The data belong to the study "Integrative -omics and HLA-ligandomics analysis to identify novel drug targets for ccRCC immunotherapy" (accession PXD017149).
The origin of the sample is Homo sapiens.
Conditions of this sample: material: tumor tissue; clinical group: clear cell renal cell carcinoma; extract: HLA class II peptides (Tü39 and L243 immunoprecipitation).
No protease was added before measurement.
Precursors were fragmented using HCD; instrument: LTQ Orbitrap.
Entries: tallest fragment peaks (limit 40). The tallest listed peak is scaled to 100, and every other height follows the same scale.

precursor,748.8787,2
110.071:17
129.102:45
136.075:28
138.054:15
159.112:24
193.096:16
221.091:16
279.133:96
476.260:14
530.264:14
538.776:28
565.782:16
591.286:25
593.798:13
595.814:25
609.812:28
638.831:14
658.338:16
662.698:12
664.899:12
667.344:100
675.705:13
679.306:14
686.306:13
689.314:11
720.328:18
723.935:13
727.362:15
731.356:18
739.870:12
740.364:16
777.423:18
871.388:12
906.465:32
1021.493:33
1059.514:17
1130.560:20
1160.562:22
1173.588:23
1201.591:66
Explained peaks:
mz,ion
136.075,immonium Y
193.096,a2
221.091,b2
279.133,y2
476.260,b4
530.264,b9-NH3++
538.776,b9++
565.782,b10-NH3++
591.286,b5
609.812,b11++
638.831,y11++
658.338,b12++
720.328,b6
739.870,parent-H2O++
740.364,parent-NH3++
777.423,y7
906.465,y8
1021.493,y9
1059.514,b9-NH3
1130.560,b10-NH3
1160.562,y10-NH3
1201.591,b11-NH3
Suggested sequence: GYVRDETVRAAPY 0.99
PTMs: none | Theoretical neutral mass: 1495.7419 Da | Share of listed intensity explained: 59% | Bonds covered: 7 of 12 | Protein match: Phosphatidylcholine-sterol acyltransferase (LCAT, P04180) | Residues: 156-168 | Organism: Homo sapiens | Order taken from the database: G1-Y2, V3-R4, T7-R9